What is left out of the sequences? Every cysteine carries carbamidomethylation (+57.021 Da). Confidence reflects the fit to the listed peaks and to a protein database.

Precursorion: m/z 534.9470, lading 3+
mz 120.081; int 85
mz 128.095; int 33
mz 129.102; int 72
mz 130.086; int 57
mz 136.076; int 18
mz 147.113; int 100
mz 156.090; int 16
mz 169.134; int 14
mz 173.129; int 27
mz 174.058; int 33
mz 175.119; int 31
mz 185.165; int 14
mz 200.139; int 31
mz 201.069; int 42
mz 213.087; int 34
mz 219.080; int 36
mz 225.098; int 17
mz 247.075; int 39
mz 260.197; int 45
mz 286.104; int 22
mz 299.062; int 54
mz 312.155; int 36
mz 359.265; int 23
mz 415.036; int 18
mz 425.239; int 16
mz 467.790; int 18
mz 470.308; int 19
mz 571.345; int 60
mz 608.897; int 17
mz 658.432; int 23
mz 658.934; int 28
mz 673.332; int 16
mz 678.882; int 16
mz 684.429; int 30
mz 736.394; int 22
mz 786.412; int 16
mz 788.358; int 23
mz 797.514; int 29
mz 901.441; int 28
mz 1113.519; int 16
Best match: MDSTFSHLLPDVIK
Match confidence: 0.99
Modifications: none; Formula: C72H115N17O22S; Error: +4.3 ppm; Intensity explained: 58%; Protein's organism: Aliivibrio salmonicida; Observed mass: 1601.819 Da
Annotation:
mz,ion
120.081,F immonium
129.102,y1-H2O
130.086,y1-NH3
147.113,y1
213.087,int PD
219.080,a2
225.098,int SH
247.075,b2
260.197,y2
312.155,int PDV
359.265,y3
425.239,int LPDV
467.790,y8^2
571.345,y5
678.882,y12^2
684.429,y6
736.394,y13^2
797.514,y7

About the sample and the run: The sample was sourced from Aliivibrio salmonicida LFI1238. Sample details: strain: LFI1238; medium: minimal medium with 1% beta-chitin as sole carbon source; time: mid-exponential phase. The digestion used trypsin. Spectra were acquired by HCD fragmentation; the instrument was Q Exactive.